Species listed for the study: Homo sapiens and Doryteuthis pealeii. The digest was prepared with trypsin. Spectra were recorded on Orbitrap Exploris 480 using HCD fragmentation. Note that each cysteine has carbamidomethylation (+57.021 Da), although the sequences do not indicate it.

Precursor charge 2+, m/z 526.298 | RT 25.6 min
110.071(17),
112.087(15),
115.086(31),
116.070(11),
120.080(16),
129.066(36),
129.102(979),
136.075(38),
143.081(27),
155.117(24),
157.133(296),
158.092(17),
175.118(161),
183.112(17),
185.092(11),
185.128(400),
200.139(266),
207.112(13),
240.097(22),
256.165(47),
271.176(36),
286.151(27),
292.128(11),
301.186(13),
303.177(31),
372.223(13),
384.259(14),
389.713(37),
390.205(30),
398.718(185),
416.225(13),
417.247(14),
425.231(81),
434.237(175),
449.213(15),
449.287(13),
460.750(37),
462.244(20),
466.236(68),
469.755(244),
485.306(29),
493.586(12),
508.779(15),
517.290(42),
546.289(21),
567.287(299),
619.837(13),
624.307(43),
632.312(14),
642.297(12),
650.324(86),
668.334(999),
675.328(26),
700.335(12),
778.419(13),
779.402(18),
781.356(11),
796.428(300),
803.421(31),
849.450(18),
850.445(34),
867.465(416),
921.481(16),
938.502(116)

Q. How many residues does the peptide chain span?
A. 9 residues in total.

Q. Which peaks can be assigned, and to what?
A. 668.334 y5, 867.465 y7, 185.128 b2, 796.428 y6, 567.287 y4, 157.133 a2, 200.139 AK internal, 469.755 y8 2+, 398.718 y6 2+, 434.237 y7 2+, 175.118 y1, 938.502 y8, 650.324 y5-H2O, 425.231 y7-H2O 2+, 466.236 y3, 256.165 b3, 517.290 prec-H2O 2+, 136.075 Y immonium, 389.713 y6-H2O 2+, 460.750 y8-H2O 2+, 271.176 AAK internal, 850.445 y7-NH3, 303.177 y2, 115.086 AA-CO internal, 390.205 y6-NH3 2+, 485.306 b5, 286.151 y2-NH3, 143.081 AA internal, 849.450 y7-H2O, 779.402 y6-NH3, 158.092 y1-NH3, 921.481 y8-NH3, 112.087 R-NH3 immonium, 449.213 y3-NH3, 384.259 b4, 372.223 AAKT internal, 778.419 y6-H2O, 301.186 AKT internal, 292.128 YQ internal

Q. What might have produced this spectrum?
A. LAAKTTYQR
How sure: almost certain

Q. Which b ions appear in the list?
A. b2, b3, b4 and b5.

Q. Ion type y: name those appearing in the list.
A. y1, y2, y3, y4, y5, y6, y7 and y8.